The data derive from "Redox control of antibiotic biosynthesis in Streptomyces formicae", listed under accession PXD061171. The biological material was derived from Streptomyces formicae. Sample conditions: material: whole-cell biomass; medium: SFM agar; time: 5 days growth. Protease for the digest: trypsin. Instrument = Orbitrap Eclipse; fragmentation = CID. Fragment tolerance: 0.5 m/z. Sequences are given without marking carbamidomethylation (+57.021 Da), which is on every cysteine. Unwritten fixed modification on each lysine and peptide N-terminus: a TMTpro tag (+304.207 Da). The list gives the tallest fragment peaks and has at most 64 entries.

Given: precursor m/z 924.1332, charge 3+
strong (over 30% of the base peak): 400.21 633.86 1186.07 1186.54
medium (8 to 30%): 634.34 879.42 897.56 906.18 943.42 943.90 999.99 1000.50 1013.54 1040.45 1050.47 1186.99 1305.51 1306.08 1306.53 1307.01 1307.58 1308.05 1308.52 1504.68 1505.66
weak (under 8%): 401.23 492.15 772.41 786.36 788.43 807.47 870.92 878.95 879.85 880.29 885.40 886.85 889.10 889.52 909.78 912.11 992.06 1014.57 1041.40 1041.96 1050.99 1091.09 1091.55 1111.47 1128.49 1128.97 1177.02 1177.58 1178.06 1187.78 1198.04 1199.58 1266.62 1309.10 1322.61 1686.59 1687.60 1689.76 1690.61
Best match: ASYNSRPADSAFWQITVGDPQR
Certainty: 99%
Chemical formula: C116[13C]7H185N33[15N]2O38
Calculated mass: 2769.3795 Da
Explained intensity: 45%
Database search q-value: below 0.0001
Precursor neutral mass: 2769.378 Da
Order not shown by the fragments: S2-P7, A8-D9, S10-F12, V17-G18, P20-R22
Annotated peaks: 1186.07 [b19^2] | 400.21 [y3] | 633.86 [b9^2] | 1504.68 [y13] | 1013.54 [y9] | 879.42 [b13^2] | 943.42 [b14^2] | 1505.66 [y13 isotope] | 999.99 [b15^2] | 1050.47 [b16^2] | 1091.09 [b17-H2O^2] | 772.41 [y7] | 1266.62 [b9] | 401.23 [y3 isotope] | 1690.61 [y15] | 1199.58 [y10] | 1177.02 [b19-H2O^2] | 786.36 [b12^2] | 1128.49 [b18^2] | 1014.57 [y9 isotope] | 1198.04 [y21^2]